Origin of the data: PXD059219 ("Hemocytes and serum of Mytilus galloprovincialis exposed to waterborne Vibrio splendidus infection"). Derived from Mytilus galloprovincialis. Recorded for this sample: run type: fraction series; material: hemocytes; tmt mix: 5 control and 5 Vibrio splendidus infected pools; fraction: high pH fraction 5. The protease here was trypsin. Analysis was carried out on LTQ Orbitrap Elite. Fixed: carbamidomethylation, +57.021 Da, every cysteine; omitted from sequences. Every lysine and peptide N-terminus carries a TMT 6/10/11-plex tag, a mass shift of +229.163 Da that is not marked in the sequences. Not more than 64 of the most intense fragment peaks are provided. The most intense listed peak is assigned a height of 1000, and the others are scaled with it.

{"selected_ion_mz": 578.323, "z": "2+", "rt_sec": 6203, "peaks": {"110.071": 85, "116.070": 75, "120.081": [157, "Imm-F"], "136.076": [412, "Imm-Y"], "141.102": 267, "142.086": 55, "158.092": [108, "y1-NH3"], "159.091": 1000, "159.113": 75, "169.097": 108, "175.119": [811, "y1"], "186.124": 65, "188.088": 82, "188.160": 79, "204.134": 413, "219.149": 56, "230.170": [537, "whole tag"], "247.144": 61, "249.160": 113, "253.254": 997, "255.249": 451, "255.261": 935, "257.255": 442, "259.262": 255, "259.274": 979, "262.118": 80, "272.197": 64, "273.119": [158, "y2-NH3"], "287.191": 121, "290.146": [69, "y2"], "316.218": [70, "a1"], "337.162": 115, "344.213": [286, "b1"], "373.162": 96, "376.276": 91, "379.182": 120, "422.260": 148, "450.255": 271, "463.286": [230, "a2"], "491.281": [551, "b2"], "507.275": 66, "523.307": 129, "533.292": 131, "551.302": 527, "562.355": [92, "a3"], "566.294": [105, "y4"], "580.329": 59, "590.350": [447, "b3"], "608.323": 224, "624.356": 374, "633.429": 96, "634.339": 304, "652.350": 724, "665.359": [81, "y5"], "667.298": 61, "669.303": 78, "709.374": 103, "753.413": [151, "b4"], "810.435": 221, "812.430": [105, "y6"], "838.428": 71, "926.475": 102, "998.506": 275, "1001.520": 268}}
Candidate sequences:
#1 NFVYLDR (0.99)
Elemental formula: C51[13C]4H83N12[15N]O14; Calculated mass: 1154.6287 Da; Share of listed intensity explained: 28%; Backbone bonds with an ion: 6 of 6; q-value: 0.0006; From protein: Uncharacterized protein (MGAL_10B030133, A0A8B6GHG6); Position in protein: 195-201; Organism: Mytilus galloprovincialis; Measured neutral mass: 1154.631 Da; Residues the ladder does not order: none